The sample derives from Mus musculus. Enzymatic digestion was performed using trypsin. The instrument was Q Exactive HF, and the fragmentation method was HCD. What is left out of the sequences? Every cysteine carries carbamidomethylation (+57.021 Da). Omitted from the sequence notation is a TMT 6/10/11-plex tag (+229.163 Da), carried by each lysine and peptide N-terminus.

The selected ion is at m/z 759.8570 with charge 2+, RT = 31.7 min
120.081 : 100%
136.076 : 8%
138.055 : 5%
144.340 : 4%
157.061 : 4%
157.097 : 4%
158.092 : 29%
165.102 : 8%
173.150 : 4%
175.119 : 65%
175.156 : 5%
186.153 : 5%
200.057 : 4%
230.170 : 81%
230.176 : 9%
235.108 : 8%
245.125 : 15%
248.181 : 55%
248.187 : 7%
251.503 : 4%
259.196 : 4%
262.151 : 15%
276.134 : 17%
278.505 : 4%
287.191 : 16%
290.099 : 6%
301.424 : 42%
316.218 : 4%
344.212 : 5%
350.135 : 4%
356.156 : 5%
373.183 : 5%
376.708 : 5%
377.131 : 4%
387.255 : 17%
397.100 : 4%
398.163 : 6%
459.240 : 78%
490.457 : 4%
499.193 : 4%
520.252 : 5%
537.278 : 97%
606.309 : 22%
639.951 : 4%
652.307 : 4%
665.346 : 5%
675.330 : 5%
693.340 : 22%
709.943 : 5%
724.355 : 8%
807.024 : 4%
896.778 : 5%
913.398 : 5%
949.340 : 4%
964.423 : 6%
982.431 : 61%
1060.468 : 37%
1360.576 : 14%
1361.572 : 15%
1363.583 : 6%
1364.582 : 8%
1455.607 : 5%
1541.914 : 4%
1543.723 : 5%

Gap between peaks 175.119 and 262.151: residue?
For a gap of 87.032, the match is serine (S), with residue mass 87.032.

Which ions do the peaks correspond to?
y1 +R: 175.119
y2 +S: 262.151
y4 +FQ: 537.278
y5 +D: 652.307
y8 +SSS: 913.398
y9 +F: 1060.468
b1 +G: 287.191
b2 +G: 344.212
b3 +D: 459.240
b4 +F: 606.309
b5 +S: 693.340
b8 +SSD: 982.431
y1-NH3: 158.092
y2-NH3: 245.125
y3-NH3: 373.183
y4-NH3: 520.252
b5-H2O: 675.330
b8-H2O: 964.423
a1: 259.196
a2: 316.218
a5: 665.346
internal FS: 235.108
internal FQ: 276.134
internal SSD: 290.099
internal DFS: 350.135
internal SSSD: 377.131
immonium F: 120.081
tag ion: 230.170

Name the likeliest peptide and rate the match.
GGDFSSSDFQSR, probability 0.99

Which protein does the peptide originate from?
RNA binding motif protein 6 (Rbm6, S4R1W5), residues 97 to 108.